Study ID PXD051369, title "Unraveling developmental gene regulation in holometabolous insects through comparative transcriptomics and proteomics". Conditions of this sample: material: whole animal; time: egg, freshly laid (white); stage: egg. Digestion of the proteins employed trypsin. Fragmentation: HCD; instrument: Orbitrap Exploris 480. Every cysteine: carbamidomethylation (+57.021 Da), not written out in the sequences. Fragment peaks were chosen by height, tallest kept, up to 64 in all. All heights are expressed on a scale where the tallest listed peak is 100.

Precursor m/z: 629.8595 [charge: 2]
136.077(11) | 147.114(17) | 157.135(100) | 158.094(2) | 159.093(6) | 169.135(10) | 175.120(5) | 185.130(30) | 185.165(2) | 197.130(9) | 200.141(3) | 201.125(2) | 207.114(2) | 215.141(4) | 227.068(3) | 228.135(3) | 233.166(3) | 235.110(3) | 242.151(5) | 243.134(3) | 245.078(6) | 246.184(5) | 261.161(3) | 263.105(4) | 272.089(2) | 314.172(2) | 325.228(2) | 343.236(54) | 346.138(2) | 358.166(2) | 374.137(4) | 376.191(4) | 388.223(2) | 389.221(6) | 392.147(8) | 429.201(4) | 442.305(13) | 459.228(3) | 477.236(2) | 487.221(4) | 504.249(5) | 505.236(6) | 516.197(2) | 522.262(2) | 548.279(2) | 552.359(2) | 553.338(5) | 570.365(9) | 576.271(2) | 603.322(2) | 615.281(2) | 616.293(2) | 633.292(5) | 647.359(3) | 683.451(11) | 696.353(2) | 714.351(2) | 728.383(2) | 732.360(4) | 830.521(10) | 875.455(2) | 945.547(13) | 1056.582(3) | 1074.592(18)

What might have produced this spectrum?
1. AIEDFLQVPVK | 0.99

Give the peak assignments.
- 147.114: y1
- 246.184: y2
- 343.236: y3
- 442.305: y4
- 570.365: y5
- 683.451: y6
- 830.521: y7
- 945.547: y8
- 1074.592: y9
- 185.130: b2
- 314.172: b3
- 429.201: b4
- 576.271: b5
- 325.228: y3-H2O
- 553.338: y5-NH3
- 1056.582: y9-H2O
- 157.135: a2
- 548.279: a5
- 169.135: int(VP-CO)
- 197.130: int(VP)
- 200.141: int(QV-CO)
- 215.141: int(IE-CO)
- 227.068: int(ED-H2O)
- 228.135: int(QV)
- 233.166: int(FL-CO)
- 235.110: int(DF-CO)
- 242.151: int(LQ)
- 243.134: int(IE)
- 245.078: int(ED)
- 261.161: int(FL)
- 263.105: int(DF)
- 358.166: int(IED)
- 374.137: int(EDF-H2O)
- 376.191: int(DFL)
- 389.221: int(FLQ)
- 392.147: int(EDF)
- 504.249: int(DFLQ)
- 505.236: int(IEDF)

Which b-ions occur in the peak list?
b2, b3, b4 and b5.

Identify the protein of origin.
Adenylosuccinate synthetase (A0A8R2R9Y5), residues 426 to 436.

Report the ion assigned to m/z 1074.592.
You are looking at y9 at m/z 1074.592, which corresponds to the last 9 residues (EDFLQVPVK), charge 1+.